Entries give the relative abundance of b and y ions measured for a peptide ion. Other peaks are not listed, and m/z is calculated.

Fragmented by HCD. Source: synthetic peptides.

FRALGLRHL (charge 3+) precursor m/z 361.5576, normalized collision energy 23
	[132.102, 226] y1
	[269.161, 37] y2
	[269.677, 23] y4++
	[298.187, 52] y5++
	[304.177, 33] b2
	[375.214, 122] b3
	[390.248, 29] y7++
	[407.756, 362] b7++
	[425.262, 105] y3
	[476.285, 999] b8++
	[488.298, 38] b4
	[538.346, 51] y4
	[545.319, 118] b5
	[595.367, 171] y5
	[814.505, 70] b7

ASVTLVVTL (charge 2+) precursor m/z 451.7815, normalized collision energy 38
	[132.102, 999] y1
	[159.076, 27] b2
	[258.145, 443] b3
	[359.193, 327] b4
	[472.277, 765] b5
	[571.345, 250] b6
	[771.461, 72] b8

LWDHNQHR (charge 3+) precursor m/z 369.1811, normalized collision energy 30
	[175.119, 548] y1
	[312.178, 215] y2
	[346.173, 999] y5++
	[403.686, 671] y6++
	[440.236, 290] y3
	[496.726, 500] y7++
	[554.279, 831] y4
	[691.338, 306] y5
	[806.365, 221] y6

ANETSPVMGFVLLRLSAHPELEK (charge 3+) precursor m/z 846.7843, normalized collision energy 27
	[147.113, 40] y1
	[186.087, 191] b2
	[315.130, 146] b3
	[416.178, 43] b4
	[503.210, 31] b5
	[615.335, 80] y5
	[752.394, 31] y6
	[758.403, 68] b14++
	[814.945, 74] b15++
	[823.431, 42] y7
	[854.991, 122] y15++
	[910.463, 30] y8
	[920.511, 89] y16++
	[970.045, 52] y17++
	[1018.572, 999] y18++
	[1062.088, 427] y19++
	[1112.612, 271] y20++
	[1177.133, 170] y21++
	[1515.799, 66] b14

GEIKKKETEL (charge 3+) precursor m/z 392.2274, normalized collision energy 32
	[132.102, 999] y1
	[187.071, 664] b2
	[300.155, 43] b3
	[342.724, 44] b6++
	[407.245, 144] b7++
	[438.263, 119] y7++
	[457.769, 143] b8++
	[494.806, 55] y8++
	[522.290, 305] b9++
	[619.330, 58] y5
	[747.425, 141] y6
	[813.483, 93] b7
	[875.520, 80] y7

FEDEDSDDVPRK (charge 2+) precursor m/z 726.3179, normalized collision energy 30
	[147.113, 54] y1
	[277.118, 632] b2
	[303.214, 35] y2
	[392.145, 394] b3
	[400.267, 779] y3
	[408.714, 52] y7++
	[466.228, 50] y8++
	[499.335, 606] y4
	[521.188, 109] b4
	[530.749, 112] y9++
	[588.262, 448] y10++
	[614.362, 312] y5
	[636.215, 126] b5
	[652.784, 225] y11++
	[723.247, 16] b6
	[729.389, 205] y6
	[816.421, 544] y7
	[838.274, 46] b7
	[931.448, 579] y8
	[953.301, 149] b8
	[1052.369, 40] b9
	[1060.491, 303] y9
	[1175.517, 999] y10
	[1304.560, 118] y11

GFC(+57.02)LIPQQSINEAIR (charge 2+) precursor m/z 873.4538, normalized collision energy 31
	[175.119, 24] y1
	[205.097, 16] b2
	[365.128, 308] b3
	[478.212, 135] b4
	[578.309, 51] y10++
	[591.296, 22] b5
	[802.442, 45] y7
	[930.500, 35] y8
	[1058.559, 23] y9
	[1155.612, 999] y10
	[1268.696, 72] y11

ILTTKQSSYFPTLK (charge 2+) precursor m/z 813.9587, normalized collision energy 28
	[147.113, 123] y1
	[227.175, 361] b2
	[260.197, 192] y2
	[328.223, 122] b3
	[361.245, 66] y3
	[428.234, 31] y7++
	[429.271, 29] b4
	[458.297, 856] y4
	[557.366, 105] b5
	[585.314, 31] b10++
	[599.827, 245] y10++
	[605.366, 169] y5
	[650.351, 218] y11++
	[684.364, 44] b12++
	[685.424, 228] b6
	[700.875, 999] y12++
	[757.417, 378] y13++
	[768.429, 101] y6
	[772.456, 90] b7
	[855.461, 191] y7
	[859.488, 39] b8
	[942.493, 568] y8
	[1022.552, 110] b9
	[1070.552, 769] y9
	[1169.620, 346] b10
	[1198.647, 307] y10
	[1299.694, 220] y11
	[1367.721, 74] b12
	[1400.742, 375] y12
	[1480.805, 56] b13

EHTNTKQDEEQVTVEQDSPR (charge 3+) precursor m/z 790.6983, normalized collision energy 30
	[267.109, 337] b2
	[272.172, 94] y2
	[359.204, 198] y3
	[474.231, 63] y4
	[602.289, 234] y5
	[606.760, 106] b10++
	[670.789, 238] b11++
	[720.323, 124] b12++
	[731.332, 567] y6
	[770.847, 105] b13++
	[830.400, 361] y7
	[931.448, 999] y8
	[954.428, 65] b8
	[1001.969, 65] y17++
	[1030.516, 375] y9
	[1052.493, 157] y18++
	[1287.618, 67] y11

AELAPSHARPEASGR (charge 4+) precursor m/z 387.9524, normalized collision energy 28
	[175.119, 13] y1
	[201.087, 170] b2
	[232.140, 4] y2
	[308.656, 12] y6++
	[314.171, 14] b3
	[319.172, 6] y3
	[327.506, 141] y9+++
	[356.516, 83] y10+++
	[386.707, 20] y7++
	[387.200, 16] b11+++
	[388.867, 838] y11+++
	[389.198, 452] b8++
	[390.210, 27] y4
	[412.546, 217] y12+++
	[422.225, 147] y8++
	[450.241, 27] y13+++
	[490.755, 222] y9++
	[519.252, 6] y5
	[534.271, 346] y10++
	[582.797, 999] y11++
	[616.305, 36] y6
	[618.316, 223] y12++
	[674.858, 9] y13++